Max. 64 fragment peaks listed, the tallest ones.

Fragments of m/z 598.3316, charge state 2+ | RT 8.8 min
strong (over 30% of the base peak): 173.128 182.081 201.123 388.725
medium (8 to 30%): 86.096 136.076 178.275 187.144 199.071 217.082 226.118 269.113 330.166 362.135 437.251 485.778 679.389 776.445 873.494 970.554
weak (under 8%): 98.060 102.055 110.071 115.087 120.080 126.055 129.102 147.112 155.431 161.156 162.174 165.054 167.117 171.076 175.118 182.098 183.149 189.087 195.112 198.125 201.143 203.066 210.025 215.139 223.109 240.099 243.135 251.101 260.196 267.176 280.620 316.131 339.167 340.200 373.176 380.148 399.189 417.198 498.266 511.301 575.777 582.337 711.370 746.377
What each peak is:
175.118,y_1 +R
511.301,y_5
582.337,y_6 +A
679.389,y_7 +P
340.200,y_7^2
776.445,y_8 +P
388.725,y_8^2
873.494,y_9 +P
437.251,y_9^2
970.554,y_10 +P
485.778,y_10^2
226.118,b_2 +PQ
198.125,a_2
Candidate: PQPPPPAPAPAR
Certainty: 0.99
Modified residues: none
Molecular formula: C55H86N16O14
Theoretical neutral mass: 1194.6509 Da
Error: -1.9 ppm
Intensity explained: 26%
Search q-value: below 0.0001
Source protein: Neurosecretory protein VGF (VGF, O15240)
Residues: 506-517
Taxon: Homo sapiens
Measured neutral mass: 1194.649 Da
Stretches of unproven order: P1-Q2, P8-A11

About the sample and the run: The sample under study is from Homo sapiens. Conditions of this sample: material: conditioned medium; strain: follower subpopulation. Proteolytic enzyme: trypsin. Fragmentation by HCD; spectra measured on Thermo Orbitrap Fusion Lumos Tribrid.